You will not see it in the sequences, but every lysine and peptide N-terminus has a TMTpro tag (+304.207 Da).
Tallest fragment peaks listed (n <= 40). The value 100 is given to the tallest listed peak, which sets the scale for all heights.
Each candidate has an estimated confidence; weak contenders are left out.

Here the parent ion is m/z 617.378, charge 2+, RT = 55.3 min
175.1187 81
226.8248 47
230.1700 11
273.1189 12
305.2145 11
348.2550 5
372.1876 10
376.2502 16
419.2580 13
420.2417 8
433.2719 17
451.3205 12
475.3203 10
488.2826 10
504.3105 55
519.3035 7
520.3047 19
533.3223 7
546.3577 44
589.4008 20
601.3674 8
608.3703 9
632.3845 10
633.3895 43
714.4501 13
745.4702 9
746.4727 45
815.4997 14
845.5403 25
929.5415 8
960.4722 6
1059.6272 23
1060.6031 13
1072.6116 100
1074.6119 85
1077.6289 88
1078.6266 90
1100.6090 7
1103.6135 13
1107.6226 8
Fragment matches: y(1) +R 175.1187 | y(4) +VVD 488.2826 | y(5) +I 601.3674 | y(6) +I 714.4501 | y(7) +T 815.4997 | b(1) +N 419.2580 | b(2) +T 520.3047 | b(3) +I 633.3895 | b(4) +I 746.4727 | b(5) +V 845.5403 | b(7) +VD 1059.6272 | y(2)-NH3 273.1189 | y(3)-NH3 372.1876 | parent-H2O++ 608.3703 | tag ion 305.2145
Match: NTIIVVDR, probability 0.99
Modified residues: only the fixed ones | Elemental formula: C48[13C]7H97N13[15N]2O16 | Intensity explained: 32% | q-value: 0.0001 | Taxon: Bdellovibrio bacteriovorus | Precursor neutral mass: 1232.741 Da | Residues the ladder does not order: V6-D7

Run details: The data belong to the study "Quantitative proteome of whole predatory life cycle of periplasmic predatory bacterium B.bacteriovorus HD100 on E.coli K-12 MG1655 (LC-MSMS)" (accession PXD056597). Derived from Bdellovibrio bacteriovorus HD100. The sample was digested using trypsin. The instrument in this experiment was Orbitrap Fusion Lumos.